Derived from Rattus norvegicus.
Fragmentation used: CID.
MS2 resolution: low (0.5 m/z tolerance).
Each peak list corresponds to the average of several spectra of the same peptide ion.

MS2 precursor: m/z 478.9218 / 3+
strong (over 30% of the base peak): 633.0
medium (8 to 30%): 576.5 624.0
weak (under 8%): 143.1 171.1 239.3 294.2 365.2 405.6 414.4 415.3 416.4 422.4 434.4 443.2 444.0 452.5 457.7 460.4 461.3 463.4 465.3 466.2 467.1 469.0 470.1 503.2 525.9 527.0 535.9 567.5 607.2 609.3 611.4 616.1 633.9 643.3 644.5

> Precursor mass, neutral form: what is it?
It comes to 1433.744 Da, via (m/z − 1.00728) × 3.

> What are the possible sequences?
GILTKEDAELAM(ox)K - 99%

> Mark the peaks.
143.1 a_2, 171.1 b_2, 365.2 y_3, 422.4 y_11^3, 461.3 y_4-NH3, 525.9 y_9^2, 535.9 b_10^2, 576.5 y_10^2, 607.2 y_5, 624.0 y_11-H2O^2, 633.0 y_11^2

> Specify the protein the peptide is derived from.
2-Hydroxyacid oxidase 2 (Hao2, Q07523), residues 225 to 237.

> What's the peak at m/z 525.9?
m/z 525.9, ion y_9^2, the last 9 residues (KEDAELAMK), charge 2+.